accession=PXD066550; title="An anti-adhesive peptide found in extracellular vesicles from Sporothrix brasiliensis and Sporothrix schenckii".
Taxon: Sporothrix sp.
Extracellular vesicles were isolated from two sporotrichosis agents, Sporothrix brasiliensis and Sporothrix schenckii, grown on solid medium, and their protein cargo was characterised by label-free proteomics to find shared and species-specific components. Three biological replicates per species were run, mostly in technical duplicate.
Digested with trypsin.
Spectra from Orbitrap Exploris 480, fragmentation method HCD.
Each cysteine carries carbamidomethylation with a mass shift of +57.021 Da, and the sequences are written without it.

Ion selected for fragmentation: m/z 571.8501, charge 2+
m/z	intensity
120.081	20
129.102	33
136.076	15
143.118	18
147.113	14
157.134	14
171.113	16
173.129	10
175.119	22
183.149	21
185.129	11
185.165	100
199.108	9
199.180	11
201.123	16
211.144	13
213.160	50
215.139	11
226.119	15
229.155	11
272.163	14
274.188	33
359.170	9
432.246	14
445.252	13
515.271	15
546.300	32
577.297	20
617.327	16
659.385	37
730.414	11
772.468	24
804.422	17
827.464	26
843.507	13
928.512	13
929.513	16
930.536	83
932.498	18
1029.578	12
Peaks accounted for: 175.119 is y1, 445.252 is y4, 546.300 is y5, 659.385 is y6, 772.468 is y7, 843.507 is y8, 930.536 is y9, 213.160 is b2, 185.165 is a2, 157.134 is int AL-CO, 185.129 is int AL, 215.139 is int LT, 272.163 is int SAL
Rank 1: LVSALLTGVNR (99%)
Modifications: none; Formula: C50H91N15O15; Precursor error: +3.3 ppm; Intensity explained: 49%; Bond coverage: 7 of 10; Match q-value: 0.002